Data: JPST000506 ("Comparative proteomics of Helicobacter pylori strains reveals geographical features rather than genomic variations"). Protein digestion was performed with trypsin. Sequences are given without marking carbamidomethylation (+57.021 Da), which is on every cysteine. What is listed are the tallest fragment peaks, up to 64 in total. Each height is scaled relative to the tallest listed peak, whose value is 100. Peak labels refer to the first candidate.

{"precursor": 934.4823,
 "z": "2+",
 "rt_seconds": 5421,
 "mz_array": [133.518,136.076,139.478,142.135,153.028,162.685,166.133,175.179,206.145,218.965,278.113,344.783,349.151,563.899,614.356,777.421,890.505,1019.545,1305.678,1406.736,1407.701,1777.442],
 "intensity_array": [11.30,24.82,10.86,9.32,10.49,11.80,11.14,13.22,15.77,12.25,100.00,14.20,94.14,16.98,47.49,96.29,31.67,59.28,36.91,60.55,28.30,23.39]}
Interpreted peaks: 614.356 (y6), 777.421 (y7 +Y), 890.505 (y8 +I), 1019.545 (y9 +E), 1305.678 (y12 +NTA), 1406.736 (y13 +T), 278.113 (b2 +YN), 349.151 (b3 +A), 136.076 (Y immonium)
Putative peptide: YNALTNTAEIYPIAGTR 0.99
Chemical formula: C83H130N22O27
Share of listed intensity explained: 74%
Bonds covered: 8 of 16
Protein's organism: Helicobacter pylori
Precursor neutral mass: 1866.950 Da